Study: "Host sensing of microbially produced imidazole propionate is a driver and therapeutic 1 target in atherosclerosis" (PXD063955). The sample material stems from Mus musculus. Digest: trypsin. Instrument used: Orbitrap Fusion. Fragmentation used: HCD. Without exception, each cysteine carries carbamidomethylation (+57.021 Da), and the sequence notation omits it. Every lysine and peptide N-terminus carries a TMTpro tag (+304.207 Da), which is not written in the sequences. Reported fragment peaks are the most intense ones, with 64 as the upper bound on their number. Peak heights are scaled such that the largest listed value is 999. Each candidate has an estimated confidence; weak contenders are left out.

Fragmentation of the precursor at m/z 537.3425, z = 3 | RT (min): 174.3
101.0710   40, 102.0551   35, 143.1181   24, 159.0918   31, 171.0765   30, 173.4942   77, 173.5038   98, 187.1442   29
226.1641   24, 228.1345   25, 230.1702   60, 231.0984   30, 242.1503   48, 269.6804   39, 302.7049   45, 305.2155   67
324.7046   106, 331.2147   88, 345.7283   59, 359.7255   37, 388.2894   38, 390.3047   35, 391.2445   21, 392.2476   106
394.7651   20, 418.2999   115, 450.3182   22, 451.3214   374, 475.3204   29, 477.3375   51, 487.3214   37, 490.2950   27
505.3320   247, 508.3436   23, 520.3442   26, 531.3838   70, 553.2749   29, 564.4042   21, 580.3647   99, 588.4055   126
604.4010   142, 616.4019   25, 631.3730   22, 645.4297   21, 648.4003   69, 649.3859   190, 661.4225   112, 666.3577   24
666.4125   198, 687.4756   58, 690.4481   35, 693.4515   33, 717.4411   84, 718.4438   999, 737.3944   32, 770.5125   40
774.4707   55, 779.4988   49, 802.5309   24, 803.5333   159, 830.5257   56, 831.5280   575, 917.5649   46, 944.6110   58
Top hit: SIVGGLLQSK - confident
Modified residues: only the fixed ones
Molecular formula: C60[13C]14H130N14[15N]4O20
Calculated mass: 1609.0060 Da
Precursor mass error: -0.2 ppm
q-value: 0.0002
Neutral mass: 1609.006 Da
Peak labels: 101.07 is immonium Q | 226.16 is y1++ | 228.13 is internal GGL | 242.15 is internal LQ | 269.68 is y2++ | 305.22 is whole tag | 324.70 is y3-H2O++ | 392.25 is b1+ | 451.32 is y1+ | 477.34 is a2+ | 487.32 is b2-H2O+ | 505.33 is b2+ | 520.34 is y2-H2O+ | 604.40 is b3+ | 648.40 is y3-H2O+ | 649.39 is y3-NH3+ | 661.42 is b4+ | 666.41 is y3+ | 690.45 is a5+ | 718.44 is b5+ | 779.50 is y4+ | 803.53 is a6+ | 831.53 is b6+ | 944.61 is b7+